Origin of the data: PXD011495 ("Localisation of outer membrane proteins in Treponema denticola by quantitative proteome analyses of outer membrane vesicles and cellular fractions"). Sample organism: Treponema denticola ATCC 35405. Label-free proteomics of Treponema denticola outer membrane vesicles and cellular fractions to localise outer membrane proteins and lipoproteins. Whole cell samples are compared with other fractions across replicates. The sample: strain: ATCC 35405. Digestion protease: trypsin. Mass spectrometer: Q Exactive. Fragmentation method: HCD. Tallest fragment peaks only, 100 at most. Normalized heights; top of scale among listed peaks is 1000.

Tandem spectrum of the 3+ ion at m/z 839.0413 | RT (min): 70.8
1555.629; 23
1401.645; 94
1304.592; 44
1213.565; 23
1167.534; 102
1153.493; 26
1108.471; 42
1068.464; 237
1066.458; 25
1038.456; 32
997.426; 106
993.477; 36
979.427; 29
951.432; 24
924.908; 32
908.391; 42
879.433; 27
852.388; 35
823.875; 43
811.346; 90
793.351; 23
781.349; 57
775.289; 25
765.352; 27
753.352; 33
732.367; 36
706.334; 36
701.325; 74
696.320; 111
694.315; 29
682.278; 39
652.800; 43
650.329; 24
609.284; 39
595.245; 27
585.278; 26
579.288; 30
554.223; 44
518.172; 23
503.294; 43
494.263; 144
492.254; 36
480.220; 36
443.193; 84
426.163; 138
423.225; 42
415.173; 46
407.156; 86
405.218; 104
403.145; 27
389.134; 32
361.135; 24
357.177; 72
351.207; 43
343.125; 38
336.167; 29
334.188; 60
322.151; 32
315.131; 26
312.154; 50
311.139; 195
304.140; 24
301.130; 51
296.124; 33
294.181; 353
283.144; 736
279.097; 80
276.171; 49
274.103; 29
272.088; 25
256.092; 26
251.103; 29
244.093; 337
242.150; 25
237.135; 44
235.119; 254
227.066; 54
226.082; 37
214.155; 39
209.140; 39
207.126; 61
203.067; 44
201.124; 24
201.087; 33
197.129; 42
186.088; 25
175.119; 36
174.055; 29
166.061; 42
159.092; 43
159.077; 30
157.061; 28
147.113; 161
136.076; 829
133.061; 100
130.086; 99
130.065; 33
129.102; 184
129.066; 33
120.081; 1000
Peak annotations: 120.081 = F immonium, 129.102 = y1-H2O, 130.086 = y1-NH3, 136.076 = Y immonium, 147.113 = y1, 159.077 = SA internal, 159.092 = W immonium, 201.087 = AE internal, 201.124 = LS internal, 203.067 = SN(+0.98) internal, 207.126 = PH-CO internal, 209.140 = HV-CO internal, 214.155 = QL-CO internal, 235.119 = PH internal, 237.135 = HV internal, 242.150 = QL internal, 244.093 = DQ internal, 251.103 = YD-CO internal, 256.092 = N(+0.98)SA-H2O internal, 274.103 = N(+0.98)SA internal, 276.171 = y2-H2O, 279.097 = YD internal, 283.144 = a2, 294.181 = y2, 304.140 = SPH-H2O internal, 311.139 = b2, 322.151 = SPH internal, 334.188 = PHV internal, 357.177 = DQL internal, 361.135 = SN(+0.98)SA internal, 403.145 = SDAE internal, 405.218 = y3-H2O, 407.156 = YDQ internal, 423.225 = y3, 426.163 = b3, 494.263 = y4, 554.223 = b4, 609.284 = y5, 652.800 = y11(2+), 696.320 = y6, 701.325 = y12(2+), 706.334 = PHVAWD internal, 811.346 = y7, 823.875 = y15(2+), 924.908 = y17(2+), 997.426 = y8, 1068.464 = y9, 1167.534 = y10, 1304.592 = y11, 1401.645 = y12
First choice: FYDQLSN(+0.98)SASPHVAWDSDAEFK 0.95
Modified residues: deamidation on N7 | Calculated mass: 2514.0975 Da | Matched intensity: 79% | Cleavages seen: 17 of 21 | Protein match: Major outer sheath protein (TDE_0405, F7IWF6) | Observed mass: 2514.102 Da | Stretches of unproven order: F1-Y2, S6-N7, S8-S10